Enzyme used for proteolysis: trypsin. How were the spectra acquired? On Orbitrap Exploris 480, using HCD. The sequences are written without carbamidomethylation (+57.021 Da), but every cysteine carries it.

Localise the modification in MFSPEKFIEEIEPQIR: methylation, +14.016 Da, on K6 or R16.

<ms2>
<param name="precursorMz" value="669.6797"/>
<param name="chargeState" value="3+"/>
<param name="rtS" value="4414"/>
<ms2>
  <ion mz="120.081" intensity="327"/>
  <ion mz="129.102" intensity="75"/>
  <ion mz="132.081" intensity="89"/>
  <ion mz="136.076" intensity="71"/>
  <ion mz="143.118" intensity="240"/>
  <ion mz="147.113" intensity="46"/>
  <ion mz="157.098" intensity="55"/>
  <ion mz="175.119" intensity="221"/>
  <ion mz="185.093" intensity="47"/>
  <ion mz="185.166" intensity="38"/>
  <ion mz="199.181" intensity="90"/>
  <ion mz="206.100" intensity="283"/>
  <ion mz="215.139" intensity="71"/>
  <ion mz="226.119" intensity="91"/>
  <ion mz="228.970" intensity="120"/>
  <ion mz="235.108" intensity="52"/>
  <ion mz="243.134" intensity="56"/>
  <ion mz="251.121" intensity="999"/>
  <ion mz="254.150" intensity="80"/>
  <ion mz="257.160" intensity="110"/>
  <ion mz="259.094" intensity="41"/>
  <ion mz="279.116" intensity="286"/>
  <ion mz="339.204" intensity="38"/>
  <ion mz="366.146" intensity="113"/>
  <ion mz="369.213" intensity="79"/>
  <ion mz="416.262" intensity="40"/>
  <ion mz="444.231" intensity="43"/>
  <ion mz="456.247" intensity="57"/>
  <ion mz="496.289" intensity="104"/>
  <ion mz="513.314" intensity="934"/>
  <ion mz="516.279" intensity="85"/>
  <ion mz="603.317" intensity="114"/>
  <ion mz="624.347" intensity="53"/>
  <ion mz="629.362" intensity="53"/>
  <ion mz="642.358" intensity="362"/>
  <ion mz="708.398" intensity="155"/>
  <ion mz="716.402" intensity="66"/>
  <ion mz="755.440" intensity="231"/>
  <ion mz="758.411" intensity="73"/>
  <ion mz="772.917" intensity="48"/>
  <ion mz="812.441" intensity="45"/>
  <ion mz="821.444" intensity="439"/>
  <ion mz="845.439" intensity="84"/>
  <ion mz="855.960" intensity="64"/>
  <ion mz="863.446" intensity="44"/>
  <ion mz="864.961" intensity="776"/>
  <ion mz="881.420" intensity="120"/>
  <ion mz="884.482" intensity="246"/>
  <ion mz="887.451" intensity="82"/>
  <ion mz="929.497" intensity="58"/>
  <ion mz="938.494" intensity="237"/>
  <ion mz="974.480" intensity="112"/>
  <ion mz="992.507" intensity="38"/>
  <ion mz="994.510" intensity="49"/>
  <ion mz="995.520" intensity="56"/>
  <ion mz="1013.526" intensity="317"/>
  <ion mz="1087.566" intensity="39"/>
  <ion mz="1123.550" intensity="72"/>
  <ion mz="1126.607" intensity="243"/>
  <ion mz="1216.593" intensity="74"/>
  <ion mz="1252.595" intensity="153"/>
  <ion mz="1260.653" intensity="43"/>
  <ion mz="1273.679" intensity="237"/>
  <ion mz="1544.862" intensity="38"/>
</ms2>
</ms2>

The modification is located at K6, i.e. MFSPEK[+14.0157]FIEEIEPQIR. On the basis of y4 at 513.314, y5 at 642.358 and y8 at 1013.526, the site that fits is K6, not R16.

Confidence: fairly confident, 90%
Identified fragments: 175.119 is y1 | 416.262 is y3 | 513.314 is y4 | 257.160 is y4 2+ | 642.358 is y5 | 755.440 is y6 | 884.482 is y7 | 1013.526 is y8 | 1126.607 is y9 | 1273.679 is y10 | 708.398 is y11 2+ | 772.917 is y12 2+ | 821.444 is y13 2+ | 864.961 is y14 2+ | 938.494 is y15 2+ | 279.116 is b2 | 366.146 is b3 | 881.420 is b7 | 994.510 is b8 | 1123.550 is b9 | 1252.595 is b10 | 496.289 is y4-NH3 | 624.347 is y5-H2O | 995.520 is y8-H2O | 812.441 is y13-H2O 2+ | 855.960 is y14-H2O 2+ | 929.497 is y15-H2O 2+ | 251.121 is a2 | 157.098 is internal SP-CO | 185.093 is internal SP | 215.139 is internal IE-CO | 226.119 is internal PQ | 235.108 is internal FS | 243.134 is internal IE | 259.094 is internal EE | 339.204 is internal PQI | 369.213 is internal PEK[+14.0157] | 456.247 is internal SPEK[+14.0157] | 516.279 is internal PEK[+14.0157]F | 629.362 is internal PEK[+14.0157]FI | 758.411 is internal PEK[+14.0157]FIE | 120.081 is Imm-F